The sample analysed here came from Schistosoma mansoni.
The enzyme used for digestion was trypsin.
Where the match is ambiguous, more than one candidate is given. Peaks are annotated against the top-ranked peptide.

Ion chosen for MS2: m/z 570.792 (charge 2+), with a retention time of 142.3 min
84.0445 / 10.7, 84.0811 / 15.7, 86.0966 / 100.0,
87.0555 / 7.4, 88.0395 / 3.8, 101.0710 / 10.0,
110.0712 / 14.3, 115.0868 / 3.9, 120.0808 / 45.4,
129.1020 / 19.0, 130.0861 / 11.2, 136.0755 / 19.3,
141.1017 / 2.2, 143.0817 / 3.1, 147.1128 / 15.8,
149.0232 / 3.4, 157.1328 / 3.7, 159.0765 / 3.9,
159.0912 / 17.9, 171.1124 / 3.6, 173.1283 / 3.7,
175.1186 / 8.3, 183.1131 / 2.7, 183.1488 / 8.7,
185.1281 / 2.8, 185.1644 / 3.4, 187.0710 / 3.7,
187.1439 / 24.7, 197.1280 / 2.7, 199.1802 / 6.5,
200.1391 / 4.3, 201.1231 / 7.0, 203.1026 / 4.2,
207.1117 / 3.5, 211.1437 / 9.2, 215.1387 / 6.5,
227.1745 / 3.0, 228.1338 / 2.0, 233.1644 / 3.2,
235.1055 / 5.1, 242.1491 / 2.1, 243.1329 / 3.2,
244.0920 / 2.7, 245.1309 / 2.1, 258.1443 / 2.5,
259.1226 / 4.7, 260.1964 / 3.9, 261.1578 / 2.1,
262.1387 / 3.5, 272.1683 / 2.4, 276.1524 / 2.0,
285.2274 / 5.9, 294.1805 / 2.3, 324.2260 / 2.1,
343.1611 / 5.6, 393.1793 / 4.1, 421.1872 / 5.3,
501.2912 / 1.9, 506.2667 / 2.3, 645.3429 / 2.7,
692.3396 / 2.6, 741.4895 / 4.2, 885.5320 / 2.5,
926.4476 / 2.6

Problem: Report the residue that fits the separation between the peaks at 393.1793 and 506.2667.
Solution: Gap: 113.0874 | Match: leucine or isoleucine (L/I) | Residue mass: 113.0841

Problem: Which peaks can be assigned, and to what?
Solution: 147.11 [y1] | 262.14 [y2] | 393.18 [y3] | 506.27 [y4] | 692.34 [y5] | 926.45 [y7] | 215.14 [b2] | 129.10 [y1-18] | 130.09 [y1-17] | 197.13 [b2-18] | 187.14 [a2] | 173.13 [int. LS-28] | 183.11 [int. LS-18] | 201.12 [int. LS] | 207.11 [int. SF-28] | 235.11 [int. SF] | 245.13 [int. LM] | 421.19 [int. SFW] | 84.08 [imm. K-17] | 86.10 [imm. L/I] | 88.04 [imm. D] | 120.08 [imm. F] | 159.09 [imm. W]

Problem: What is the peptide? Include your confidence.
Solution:
1. TLSFWLMDK [99%]

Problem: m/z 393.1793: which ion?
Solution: The ion observed at m/z 393.1793 is y3. It represents the last 3 residues (MDK), charge 1+.